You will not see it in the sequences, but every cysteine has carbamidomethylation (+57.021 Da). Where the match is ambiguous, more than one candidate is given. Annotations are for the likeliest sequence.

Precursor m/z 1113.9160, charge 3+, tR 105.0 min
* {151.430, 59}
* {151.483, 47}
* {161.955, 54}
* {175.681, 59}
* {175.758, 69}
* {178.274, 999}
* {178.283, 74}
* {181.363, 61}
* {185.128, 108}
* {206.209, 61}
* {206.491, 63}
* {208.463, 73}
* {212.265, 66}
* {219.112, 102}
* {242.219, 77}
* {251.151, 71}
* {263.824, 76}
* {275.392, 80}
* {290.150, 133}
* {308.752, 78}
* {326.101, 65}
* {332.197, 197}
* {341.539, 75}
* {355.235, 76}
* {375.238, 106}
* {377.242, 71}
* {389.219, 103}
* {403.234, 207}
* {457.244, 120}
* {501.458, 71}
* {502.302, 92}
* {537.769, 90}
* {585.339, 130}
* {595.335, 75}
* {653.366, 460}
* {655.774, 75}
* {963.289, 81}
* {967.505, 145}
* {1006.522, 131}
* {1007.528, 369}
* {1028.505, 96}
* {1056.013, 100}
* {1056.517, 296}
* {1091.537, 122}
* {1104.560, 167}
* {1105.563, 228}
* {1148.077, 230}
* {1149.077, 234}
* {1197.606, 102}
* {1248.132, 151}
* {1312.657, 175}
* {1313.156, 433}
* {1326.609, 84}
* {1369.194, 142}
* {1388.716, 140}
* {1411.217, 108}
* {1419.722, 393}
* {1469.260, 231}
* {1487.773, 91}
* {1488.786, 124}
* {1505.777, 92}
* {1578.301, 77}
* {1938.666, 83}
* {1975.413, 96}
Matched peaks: 457.244 [y3 +FYK], 653.366 [y5 +PV], 967.505 [y7 +WQ], 1104.560 [y8 +H], 1388.716 [y11 +NAV], 1487.773 [y12 +V], 1056.013 [y17 2+], 1091.537 [y18 2+ +A], 1148.077 [y19 2+ +L], 1197.606 [y20 2+ +V], 1248.132 [y21 2+ +T], 1312.657 [y22 2+ +E], 1369.194 [y23 2+ +L], 1419.722 [y24 2+ +T], 1469.260 [y25 2+ +V], 1578.301 [y27 2+ +FA], 185.128 [b2 +IA], 332.197 [b3 +F], 403.234 [b4 +A], 502.302 [b5 +V], 1411.217 [y24-NH3 2+], 585.339 [b6-H2O], 375.238 [a4], 219.112 [internal-AF], 290.150 [internal-AFA], 389.219 [internal-AFAV], 1105.563 [y8 M+1], 1313.156 [y22 2+ M+1], 1488.786 [y12 M+1]
Candidate: IAFAVTLETVLAGHENWVNAVHWQPVFYK [0.99]
PTMs: none
Precursor error: +0.6 ppm
Explained intensity: 54%
Backbone bonds with an ion: 17 of 28
Source protein: Elongator complex protein 2 (ELP2, Q6IA86)
Position in protein: 269-297
Protein's organism: Homo sapiens
Residues the ladder does not order: I1-A2, G13-W17, N19-V21, W23-Q24, P25-V26, F27-K29

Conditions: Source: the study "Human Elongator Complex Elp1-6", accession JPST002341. The sample was prepared from Homo sapiens. The sample: material: purified recombinant Elongator complex ELP1-6 (expressed in insect cells); treatment: sulfo-SDA photo-crosslinking; extract: tryptic peptides of crosslinked complex gel band; fraction: size exclusion fraction 12. Digested with trypsin. Data acquired on Orbitrap Fusion Lumos.